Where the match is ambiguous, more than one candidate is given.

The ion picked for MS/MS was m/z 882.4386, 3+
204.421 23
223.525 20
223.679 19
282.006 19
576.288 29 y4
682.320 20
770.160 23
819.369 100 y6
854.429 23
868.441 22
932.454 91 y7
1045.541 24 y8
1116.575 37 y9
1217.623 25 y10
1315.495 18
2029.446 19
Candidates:
- QSLLDPAESEATWTALLQDLQC(cam)R (0.90)
PTMs: carbamidomethylation on C22; Molecular formula: C113H181N31O40S; Precursor error: +5.2 ppm; Share of listed intensity explained: 60%; From protein: Chalcone isomerase domain-containing protein (BJF96_g6485, A0A2J8ETB1); Order taken from the database: Q1-W13, Q18-D19, L20-R23

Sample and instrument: The biological source of the sample is Verticillium dahliae JR2. Conditions of this sample: strain: JR2; material: mycelium; medium: potato dextrose medium; time: 72 h growth; extract: GFP-Trap affinity pull-down. Protein digestion was performed with trypsin. MS/MS acquired on Q Exactive HF. The peak lists were processed by MaxQuant, which moves fragments of known charge to their 1+ m/z.